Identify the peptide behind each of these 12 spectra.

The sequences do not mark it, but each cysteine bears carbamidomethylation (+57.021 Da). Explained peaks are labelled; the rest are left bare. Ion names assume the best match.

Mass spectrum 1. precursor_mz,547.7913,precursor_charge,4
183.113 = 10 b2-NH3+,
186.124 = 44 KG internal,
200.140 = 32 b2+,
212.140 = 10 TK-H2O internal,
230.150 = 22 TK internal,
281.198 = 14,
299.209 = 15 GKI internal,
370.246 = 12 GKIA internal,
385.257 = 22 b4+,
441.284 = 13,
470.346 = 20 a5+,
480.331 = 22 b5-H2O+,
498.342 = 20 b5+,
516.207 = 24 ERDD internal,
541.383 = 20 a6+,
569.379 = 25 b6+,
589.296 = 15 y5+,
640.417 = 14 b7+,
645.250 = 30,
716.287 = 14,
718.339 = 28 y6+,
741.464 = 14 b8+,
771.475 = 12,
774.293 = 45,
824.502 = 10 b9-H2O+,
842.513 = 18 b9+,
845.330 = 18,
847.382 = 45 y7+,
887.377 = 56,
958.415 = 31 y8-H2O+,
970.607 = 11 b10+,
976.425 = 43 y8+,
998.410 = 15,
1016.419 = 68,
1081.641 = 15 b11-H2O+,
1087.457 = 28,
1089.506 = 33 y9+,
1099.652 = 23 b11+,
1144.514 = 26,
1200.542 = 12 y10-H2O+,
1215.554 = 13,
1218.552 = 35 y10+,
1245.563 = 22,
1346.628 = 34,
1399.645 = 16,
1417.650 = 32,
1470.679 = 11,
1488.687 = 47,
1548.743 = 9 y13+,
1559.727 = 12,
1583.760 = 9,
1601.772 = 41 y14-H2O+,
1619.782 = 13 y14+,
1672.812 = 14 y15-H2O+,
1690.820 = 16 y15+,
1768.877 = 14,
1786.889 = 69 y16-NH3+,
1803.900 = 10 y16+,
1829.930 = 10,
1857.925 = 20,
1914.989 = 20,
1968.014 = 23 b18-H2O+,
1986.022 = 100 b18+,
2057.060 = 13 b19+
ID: AKGKIAATTKELEEERDDAL, high, 99%

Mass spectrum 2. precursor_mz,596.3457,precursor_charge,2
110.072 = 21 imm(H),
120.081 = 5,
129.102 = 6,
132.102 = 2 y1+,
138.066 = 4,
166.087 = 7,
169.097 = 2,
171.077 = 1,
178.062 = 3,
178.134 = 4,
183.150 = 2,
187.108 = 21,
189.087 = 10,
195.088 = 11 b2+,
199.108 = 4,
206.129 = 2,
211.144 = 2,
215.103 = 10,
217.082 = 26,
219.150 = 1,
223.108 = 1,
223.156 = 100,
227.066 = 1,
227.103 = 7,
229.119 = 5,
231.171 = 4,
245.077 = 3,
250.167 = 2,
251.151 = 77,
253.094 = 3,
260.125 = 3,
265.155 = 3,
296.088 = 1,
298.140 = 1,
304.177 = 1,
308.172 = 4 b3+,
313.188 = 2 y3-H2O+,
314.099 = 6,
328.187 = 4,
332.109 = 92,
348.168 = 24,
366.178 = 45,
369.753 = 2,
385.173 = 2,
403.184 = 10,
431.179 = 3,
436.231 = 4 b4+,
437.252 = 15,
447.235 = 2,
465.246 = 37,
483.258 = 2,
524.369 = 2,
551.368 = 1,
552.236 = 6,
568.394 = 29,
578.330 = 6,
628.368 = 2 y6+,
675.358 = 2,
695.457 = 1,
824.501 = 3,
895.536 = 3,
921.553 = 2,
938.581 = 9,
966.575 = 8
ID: GHLQKPSIQAL, fairly high, 90%

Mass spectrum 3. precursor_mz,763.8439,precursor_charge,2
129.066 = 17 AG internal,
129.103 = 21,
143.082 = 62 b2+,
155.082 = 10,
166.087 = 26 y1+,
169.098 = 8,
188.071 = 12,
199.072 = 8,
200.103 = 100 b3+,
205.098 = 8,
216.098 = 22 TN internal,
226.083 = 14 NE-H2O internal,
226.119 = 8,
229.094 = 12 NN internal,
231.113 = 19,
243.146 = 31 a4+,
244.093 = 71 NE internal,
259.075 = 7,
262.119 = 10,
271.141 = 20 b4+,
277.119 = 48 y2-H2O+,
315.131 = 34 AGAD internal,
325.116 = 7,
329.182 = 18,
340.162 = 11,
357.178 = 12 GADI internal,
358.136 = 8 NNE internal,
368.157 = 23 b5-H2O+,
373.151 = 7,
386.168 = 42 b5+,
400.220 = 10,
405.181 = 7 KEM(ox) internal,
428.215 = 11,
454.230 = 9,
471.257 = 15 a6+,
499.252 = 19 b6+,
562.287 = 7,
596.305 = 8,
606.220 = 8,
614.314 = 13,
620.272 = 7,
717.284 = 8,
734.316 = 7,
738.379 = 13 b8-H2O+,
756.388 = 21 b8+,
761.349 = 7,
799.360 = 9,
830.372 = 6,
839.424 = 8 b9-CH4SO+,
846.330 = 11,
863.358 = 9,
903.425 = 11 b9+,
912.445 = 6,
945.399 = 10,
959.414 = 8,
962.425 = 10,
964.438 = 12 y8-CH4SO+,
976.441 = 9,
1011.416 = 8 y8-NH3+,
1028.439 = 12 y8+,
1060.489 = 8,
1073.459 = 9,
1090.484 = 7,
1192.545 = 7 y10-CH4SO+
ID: AAGADIKEM(ox)TNNEF, high, 99%

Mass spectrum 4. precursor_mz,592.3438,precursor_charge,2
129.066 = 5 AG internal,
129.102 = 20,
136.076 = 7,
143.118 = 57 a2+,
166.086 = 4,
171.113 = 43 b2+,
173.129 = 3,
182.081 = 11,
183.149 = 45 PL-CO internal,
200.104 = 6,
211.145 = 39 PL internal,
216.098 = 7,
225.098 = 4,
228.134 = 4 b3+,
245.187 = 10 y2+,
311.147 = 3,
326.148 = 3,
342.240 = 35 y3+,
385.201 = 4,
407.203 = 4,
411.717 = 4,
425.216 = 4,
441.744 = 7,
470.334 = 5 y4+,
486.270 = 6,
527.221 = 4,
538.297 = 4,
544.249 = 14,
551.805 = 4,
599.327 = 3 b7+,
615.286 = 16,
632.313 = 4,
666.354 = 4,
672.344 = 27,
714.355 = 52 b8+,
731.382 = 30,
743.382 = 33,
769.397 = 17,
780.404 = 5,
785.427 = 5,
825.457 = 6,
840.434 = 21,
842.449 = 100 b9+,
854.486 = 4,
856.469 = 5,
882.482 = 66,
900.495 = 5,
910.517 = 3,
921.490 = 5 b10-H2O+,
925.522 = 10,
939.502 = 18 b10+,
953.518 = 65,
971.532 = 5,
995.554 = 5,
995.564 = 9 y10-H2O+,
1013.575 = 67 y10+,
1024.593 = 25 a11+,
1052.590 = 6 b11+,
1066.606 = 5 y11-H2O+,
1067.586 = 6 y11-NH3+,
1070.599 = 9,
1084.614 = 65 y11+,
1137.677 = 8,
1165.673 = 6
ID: VAGGGRTDKPLL, high, 99%

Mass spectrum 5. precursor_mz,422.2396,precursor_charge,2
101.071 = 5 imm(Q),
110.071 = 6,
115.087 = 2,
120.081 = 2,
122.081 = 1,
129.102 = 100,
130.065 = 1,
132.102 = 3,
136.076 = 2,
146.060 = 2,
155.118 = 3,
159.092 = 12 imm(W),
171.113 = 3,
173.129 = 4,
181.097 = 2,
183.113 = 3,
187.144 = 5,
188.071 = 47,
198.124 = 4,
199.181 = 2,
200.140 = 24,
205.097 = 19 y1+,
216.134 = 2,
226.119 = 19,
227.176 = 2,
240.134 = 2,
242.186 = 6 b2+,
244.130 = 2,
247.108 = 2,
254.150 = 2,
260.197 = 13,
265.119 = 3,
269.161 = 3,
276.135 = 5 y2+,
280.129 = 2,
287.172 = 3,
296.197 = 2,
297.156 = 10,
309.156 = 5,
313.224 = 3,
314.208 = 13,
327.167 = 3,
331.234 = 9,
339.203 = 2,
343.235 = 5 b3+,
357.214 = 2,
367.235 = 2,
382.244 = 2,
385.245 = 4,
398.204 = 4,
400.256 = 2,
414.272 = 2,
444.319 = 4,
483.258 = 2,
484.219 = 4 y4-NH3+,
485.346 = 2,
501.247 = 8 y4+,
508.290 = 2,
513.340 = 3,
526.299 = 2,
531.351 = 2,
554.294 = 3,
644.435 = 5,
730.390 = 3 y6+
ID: IKTPQAW, fairly high, 90%

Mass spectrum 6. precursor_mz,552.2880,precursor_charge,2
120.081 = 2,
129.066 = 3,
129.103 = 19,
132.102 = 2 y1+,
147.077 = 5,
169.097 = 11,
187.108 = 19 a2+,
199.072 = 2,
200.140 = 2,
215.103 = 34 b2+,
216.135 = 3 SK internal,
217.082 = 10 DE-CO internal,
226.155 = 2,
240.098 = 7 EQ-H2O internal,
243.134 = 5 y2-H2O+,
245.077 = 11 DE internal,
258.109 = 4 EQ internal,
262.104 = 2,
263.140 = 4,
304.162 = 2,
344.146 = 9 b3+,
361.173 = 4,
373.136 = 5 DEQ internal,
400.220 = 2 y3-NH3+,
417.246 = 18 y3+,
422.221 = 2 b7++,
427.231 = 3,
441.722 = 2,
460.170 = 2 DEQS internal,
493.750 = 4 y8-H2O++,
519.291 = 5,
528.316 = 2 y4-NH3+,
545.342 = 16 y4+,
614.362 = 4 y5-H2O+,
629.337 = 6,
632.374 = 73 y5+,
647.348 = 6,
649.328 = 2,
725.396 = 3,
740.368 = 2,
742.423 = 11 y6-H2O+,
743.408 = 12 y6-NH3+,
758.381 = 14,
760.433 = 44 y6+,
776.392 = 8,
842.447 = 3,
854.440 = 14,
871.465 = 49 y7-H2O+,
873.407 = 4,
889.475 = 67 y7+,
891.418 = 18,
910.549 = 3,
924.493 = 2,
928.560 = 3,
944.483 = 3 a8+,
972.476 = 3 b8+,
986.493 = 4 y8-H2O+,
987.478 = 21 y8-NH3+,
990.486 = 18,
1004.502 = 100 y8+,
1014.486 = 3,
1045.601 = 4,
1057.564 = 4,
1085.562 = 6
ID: VDEQSKREL, high, 99%

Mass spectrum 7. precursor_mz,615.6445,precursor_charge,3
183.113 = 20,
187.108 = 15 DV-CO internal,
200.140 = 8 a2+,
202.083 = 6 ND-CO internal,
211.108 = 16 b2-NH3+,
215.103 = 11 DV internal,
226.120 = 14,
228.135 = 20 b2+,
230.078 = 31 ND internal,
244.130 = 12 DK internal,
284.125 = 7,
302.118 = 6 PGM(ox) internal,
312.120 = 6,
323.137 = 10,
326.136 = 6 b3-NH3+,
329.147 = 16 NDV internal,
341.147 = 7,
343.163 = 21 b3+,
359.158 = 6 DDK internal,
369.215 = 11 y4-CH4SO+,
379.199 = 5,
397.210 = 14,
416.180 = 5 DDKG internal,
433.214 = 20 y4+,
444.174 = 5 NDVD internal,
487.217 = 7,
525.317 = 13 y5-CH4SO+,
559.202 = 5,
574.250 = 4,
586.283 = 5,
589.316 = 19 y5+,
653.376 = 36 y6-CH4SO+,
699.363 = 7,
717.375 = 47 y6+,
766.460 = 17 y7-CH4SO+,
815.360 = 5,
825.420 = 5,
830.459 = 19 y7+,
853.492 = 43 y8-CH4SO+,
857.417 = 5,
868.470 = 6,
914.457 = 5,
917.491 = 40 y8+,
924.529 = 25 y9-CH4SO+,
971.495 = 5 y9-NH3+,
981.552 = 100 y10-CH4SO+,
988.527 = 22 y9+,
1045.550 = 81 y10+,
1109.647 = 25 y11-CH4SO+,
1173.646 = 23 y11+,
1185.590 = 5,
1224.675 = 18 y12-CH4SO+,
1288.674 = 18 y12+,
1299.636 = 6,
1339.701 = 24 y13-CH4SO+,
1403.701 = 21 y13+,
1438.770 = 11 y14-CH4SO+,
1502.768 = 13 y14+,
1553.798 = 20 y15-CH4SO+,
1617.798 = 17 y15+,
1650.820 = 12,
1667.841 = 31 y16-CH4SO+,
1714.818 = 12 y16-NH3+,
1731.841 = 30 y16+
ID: INDVDDKGASIQRPGM(ox)L, high, 98%

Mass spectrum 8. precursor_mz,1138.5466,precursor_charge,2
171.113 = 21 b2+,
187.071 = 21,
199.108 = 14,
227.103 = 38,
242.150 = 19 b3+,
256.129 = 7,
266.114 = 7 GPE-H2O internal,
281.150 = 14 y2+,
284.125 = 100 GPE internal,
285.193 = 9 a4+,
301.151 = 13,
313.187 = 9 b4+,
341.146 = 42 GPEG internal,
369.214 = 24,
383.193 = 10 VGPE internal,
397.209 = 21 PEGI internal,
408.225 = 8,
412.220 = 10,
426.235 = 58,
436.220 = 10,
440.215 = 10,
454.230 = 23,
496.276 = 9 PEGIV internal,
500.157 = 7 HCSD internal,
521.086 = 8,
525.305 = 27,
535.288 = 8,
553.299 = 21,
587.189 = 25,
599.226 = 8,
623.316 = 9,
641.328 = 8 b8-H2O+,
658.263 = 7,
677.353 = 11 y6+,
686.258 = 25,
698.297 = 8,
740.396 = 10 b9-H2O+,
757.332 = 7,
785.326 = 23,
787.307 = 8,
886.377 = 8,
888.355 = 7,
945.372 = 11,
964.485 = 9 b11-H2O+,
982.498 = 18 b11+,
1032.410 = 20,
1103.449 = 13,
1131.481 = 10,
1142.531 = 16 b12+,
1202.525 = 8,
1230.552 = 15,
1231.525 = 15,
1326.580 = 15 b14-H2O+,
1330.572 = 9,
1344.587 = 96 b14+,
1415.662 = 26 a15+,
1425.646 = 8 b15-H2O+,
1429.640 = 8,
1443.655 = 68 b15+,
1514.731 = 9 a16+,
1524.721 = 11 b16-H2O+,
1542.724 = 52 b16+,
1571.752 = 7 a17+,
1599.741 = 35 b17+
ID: LGAASGTTVSHCSDVVGPEGIVY, fairly high, 90%

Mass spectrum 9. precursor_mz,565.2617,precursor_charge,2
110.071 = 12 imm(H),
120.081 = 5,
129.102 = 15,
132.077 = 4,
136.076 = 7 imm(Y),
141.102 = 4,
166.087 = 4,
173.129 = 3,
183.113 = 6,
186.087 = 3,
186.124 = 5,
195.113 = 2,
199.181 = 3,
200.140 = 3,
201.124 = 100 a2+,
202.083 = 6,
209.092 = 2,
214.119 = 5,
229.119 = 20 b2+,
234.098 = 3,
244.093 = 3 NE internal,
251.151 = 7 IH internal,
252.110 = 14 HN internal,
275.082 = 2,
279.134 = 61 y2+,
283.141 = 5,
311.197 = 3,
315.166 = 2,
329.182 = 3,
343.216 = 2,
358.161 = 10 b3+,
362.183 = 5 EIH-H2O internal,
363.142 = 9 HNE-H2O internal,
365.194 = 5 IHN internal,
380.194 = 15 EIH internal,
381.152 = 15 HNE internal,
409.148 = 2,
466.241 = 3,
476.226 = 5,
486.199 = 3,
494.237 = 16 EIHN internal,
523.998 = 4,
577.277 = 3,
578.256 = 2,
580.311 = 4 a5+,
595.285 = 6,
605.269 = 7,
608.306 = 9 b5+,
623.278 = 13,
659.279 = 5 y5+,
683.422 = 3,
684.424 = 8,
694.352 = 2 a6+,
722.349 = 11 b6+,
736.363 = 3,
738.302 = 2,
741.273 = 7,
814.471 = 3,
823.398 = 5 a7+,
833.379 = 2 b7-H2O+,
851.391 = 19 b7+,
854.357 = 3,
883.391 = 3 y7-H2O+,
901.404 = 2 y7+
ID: DLEIHNEPY, high, 99%

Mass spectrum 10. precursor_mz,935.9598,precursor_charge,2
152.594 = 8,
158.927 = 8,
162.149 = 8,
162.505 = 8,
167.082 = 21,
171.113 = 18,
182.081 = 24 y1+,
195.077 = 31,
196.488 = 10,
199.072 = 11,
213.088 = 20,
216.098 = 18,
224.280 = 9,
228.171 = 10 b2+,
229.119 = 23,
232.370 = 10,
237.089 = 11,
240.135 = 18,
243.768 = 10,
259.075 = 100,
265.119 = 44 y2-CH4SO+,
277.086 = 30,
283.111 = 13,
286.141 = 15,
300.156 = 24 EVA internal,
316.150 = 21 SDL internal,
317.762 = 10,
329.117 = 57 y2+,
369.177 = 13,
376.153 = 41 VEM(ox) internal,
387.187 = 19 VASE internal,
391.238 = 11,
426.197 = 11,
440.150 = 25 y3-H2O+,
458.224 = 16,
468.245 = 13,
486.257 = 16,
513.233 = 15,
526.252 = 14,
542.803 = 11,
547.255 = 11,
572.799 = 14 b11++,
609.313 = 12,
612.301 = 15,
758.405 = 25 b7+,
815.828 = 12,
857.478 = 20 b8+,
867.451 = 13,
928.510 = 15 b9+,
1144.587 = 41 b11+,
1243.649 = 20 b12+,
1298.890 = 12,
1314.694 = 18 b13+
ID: VKSQSDLVASEVAVEM(ox)Y, high, 99%

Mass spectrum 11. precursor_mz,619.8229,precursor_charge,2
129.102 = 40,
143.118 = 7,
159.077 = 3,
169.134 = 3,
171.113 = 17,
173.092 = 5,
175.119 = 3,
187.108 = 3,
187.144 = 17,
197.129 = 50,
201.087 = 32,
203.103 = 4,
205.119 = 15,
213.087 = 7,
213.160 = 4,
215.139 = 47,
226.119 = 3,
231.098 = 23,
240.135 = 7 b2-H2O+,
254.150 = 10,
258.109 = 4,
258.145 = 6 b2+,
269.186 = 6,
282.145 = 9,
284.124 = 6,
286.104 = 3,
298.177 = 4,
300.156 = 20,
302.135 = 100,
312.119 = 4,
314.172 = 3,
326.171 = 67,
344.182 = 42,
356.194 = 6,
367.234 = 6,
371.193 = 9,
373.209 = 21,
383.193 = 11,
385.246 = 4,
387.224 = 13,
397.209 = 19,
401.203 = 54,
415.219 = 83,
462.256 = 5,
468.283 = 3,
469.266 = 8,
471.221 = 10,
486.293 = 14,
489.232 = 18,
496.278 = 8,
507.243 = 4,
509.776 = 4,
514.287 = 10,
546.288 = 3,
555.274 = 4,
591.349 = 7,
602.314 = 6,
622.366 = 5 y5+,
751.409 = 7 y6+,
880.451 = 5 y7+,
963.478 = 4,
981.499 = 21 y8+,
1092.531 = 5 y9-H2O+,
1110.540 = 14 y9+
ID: KETEETKARF, fairly high, 90%

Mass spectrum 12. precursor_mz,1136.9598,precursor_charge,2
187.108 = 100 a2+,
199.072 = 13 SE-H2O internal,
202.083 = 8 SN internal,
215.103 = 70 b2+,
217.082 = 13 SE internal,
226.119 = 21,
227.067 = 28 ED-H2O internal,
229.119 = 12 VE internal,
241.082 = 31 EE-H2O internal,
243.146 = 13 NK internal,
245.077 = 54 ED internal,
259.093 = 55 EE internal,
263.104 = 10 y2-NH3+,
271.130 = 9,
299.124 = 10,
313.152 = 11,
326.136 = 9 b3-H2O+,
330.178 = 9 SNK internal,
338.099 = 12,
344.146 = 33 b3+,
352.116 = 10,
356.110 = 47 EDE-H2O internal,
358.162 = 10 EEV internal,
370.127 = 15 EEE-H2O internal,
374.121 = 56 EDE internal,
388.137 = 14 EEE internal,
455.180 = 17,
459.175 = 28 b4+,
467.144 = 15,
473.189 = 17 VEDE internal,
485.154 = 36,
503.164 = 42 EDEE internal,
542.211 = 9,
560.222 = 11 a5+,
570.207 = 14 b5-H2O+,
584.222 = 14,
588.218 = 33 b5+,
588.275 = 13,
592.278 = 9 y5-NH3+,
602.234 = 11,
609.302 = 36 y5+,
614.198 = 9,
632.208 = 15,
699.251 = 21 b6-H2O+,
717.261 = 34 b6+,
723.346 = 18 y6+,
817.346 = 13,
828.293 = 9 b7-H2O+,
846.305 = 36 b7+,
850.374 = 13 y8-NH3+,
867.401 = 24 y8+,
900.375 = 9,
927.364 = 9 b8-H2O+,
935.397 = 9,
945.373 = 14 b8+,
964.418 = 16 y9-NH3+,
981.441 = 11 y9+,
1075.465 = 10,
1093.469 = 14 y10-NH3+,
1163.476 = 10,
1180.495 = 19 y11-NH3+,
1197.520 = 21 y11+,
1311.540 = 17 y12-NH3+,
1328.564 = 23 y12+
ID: DVEDEEEVMSENGSNKSNNF, high, 99%

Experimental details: This one is from Caenorhabditis elegans. Protein digestion was performed with chymotrypsin.